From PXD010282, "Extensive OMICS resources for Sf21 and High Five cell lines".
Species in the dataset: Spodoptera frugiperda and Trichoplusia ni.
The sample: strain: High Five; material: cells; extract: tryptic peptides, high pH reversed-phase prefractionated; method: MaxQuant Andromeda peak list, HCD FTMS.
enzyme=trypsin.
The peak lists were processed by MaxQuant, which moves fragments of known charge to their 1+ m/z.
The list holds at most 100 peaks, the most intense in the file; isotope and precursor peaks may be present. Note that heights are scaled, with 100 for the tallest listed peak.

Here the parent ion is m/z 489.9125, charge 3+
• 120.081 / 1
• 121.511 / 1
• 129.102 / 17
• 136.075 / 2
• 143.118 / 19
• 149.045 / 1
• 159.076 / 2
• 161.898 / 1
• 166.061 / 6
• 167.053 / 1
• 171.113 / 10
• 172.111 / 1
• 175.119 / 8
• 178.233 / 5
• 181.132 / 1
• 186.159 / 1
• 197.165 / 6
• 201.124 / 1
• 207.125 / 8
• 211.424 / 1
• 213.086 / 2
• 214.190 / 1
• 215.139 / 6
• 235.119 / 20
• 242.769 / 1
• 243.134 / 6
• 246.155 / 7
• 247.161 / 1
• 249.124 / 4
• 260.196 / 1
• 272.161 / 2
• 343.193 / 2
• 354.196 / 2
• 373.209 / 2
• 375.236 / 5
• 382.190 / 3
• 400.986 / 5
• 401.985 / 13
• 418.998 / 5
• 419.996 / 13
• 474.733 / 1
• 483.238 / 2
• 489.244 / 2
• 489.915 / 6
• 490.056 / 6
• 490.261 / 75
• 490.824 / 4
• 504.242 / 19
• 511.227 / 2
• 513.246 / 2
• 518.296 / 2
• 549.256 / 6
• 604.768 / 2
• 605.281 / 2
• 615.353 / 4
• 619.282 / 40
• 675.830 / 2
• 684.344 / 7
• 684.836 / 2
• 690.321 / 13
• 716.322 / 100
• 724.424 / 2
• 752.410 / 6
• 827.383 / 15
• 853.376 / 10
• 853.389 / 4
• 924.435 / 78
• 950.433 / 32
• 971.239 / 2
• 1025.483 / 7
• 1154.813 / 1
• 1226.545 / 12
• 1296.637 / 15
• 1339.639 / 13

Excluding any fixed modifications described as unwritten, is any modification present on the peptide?
Yes, as follows: deamidation on N8.

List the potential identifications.
KIEFPHPN[Deamidated]EEAR
How sure: 0.98

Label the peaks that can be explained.
immonium F	120.081
y1	175.119
a2	214.190
y2	246.155
y2 13C	247.161
internal-FPH	382.190
p(3+)	489.915
y4	504.242
internal-EFPH	511.227
b4	518.296
y9(2+)	549.256
y10-H2O(2+)	604.768
b5	615.353
y6	716.322
b6	752.410
y7	853.376
y8	950.433
y10	1226.545
y11	1339.639

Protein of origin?
26S proteasome regulatory subunit 6A-B (LOC118275405, A0A2H1WL04, Spodoptera frugiperda), residues 340 to 351; it is shared, with other genes numbering 1.

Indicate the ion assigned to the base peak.
For m/z 716.322, the assignment is y6: the last 6 residues (PNEEAR), charge 1+.

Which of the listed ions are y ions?
y1, y2, y4, y6, y7, y8, y9, y10 and y11.